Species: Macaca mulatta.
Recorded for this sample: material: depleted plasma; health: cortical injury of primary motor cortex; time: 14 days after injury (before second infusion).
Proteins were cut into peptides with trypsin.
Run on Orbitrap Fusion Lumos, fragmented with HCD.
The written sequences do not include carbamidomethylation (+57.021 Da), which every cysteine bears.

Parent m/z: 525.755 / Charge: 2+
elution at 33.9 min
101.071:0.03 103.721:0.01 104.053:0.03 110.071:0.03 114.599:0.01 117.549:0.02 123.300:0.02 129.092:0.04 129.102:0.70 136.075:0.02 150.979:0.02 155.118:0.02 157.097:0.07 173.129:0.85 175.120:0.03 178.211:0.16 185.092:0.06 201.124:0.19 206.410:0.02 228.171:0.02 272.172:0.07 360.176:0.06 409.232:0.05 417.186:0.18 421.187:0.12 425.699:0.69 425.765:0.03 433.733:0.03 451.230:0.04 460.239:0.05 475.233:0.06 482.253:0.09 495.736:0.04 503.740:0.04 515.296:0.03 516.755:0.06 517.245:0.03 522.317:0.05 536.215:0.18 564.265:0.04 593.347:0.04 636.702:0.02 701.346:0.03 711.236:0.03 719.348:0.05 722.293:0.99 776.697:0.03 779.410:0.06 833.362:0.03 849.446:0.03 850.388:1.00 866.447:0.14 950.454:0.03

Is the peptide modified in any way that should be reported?
No modifications to list.

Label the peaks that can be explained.
  421.187 y3 +RDM
  536.215 y4 +D
  722.293 y5 +W
  850.388 y6 +K
  425.699 y6²⁺
  475.233 y7²⁺ +V
  201.124 b2 +TV
  515.296 b4 +KW
  451.230 b7²⁺ +DRD
  833.362 y6-NH3
  417.186 y6-NH3²⁺
  173.129 a2
  516.755 p-H2O²⁺
  517.245 p-NH3²⁺
  228.171 int. VK
  104.053 imm M

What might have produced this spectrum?
TVKWDRDM, 0.99